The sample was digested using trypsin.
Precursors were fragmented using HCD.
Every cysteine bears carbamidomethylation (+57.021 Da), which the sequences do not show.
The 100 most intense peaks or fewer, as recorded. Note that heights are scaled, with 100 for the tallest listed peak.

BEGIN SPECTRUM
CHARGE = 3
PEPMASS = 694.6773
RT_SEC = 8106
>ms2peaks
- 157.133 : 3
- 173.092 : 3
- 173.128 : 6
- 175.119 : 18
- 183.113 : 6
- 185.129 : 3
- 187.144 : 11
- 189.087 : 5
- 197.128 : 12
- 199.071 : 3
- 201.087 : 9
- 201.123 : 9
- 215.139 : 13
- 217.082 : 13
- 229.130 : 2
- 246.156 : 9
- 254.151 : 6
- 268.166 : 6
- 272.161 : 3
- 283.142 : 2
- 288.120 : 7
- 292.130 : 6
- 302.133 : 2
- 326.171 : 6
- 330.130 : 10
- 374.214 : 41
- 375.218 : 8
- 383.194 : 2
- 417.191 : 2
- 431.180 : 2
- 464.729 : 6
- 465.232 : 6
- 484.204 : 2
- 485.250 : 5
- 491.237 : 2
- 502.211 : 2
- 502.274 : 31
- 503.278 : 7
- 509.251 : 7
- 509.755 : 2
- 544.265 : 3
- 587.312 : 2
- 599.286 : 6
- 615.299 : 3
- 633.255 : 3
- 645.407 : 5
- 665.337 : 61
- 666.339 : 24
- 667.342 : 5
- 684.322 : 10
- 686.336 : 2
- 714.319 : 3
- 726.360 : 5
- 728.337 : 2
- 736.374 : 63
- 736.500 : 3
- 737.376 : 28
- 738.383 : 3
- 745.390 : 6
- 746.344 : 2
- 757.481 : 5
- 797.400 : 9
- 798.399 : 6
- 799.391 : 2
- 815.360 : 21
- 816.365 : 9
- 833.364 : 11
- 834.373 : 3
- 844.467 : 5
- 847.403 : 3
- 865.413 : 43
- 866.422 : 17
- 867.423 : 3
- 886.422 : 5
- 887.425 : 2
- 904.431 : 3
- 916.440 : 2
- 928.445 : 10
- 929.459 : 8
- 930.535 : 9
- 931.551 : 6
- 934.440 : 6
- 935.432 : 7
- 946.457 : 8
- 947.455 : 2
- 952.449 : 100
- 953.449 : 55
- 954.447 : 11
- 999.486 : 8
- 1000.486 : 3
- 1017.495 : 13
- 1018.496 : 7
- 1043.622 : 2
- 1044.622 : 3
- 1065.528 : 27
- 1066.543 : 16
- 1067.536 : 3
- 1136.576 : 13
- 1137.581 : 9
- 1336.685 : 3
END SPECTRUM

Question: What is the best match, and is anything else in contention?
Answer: LTAEEAMSLAISEAYQGAAR (confident)

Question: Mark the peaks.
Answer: 157.133 internal LA-CO, 173.092 internal TA, 173.128 internal SL-CO, 175.119 y1, 183.113 internal SL-H2O, 185.129 internal LA, 187.144 a2, 189.087 internal SE-CO, 197.128 b2-H2O, 199.071 internal SE-H2O, 201.087 internal AE, 201.123 internal SL, 215.139 b2, 217.082 internal SE, 229.130 y2-NH3, 246.156 y2, 254.151 internal SLA-H2O, 268.166 b3-H2O, 272.161 internal SLA, 288.120 internal SEA, 292.130 internal YQ, 302.133 internal TAE, 330.130 internal AEE, 374.214 y4, 375.218 y4 iso1, 431.180 internal TAEE, 485.250 y5-NH3, 502.274 y5, 503.278 y5 iso1, 544.265 b5, 615.299 b6, 665.337 y6, 666.339 y6 iso1, 667.342 y6 iso2, 728.337 b7-H2O, 736.374 y7, 737.376 y7 iso1, 738.383 y7 iso2, 746.344 b7, 815.360 b8-H2O, 816.365 b8-H2O iso1, 833.364 b8, 834.373 b8 iso1, 847.403 y8-H2O, 865.413 y8, 866.422 y8 iso1, 867.423 y8 iso2, 928.445 b9-H2O, 934.440 y18^2+, 935.432 y9-NH3, 946.457 b9, 947.455 b9 iso1, 952.449 y9, 953.449 y9 iso1, 954.447 y9 iso2, 999.486 b10-H2O, 1000.486 b10-H2O iso1, 1017.495 b10, 1018.496 b10 iso1, 1065.528 y10, 1136.576 y11, 1137.581 y11 iso1, 1336.685 y13

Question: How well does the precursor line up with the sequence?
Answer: Since the calculated m/z is 694.6772, the error works out to +0.1 ppm.

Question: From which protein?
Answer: Riboflavin biosynthesis protein RibD (ribD, Q6MHJ9, Bdellovibrio bacteriovorus), residues 16 to 35.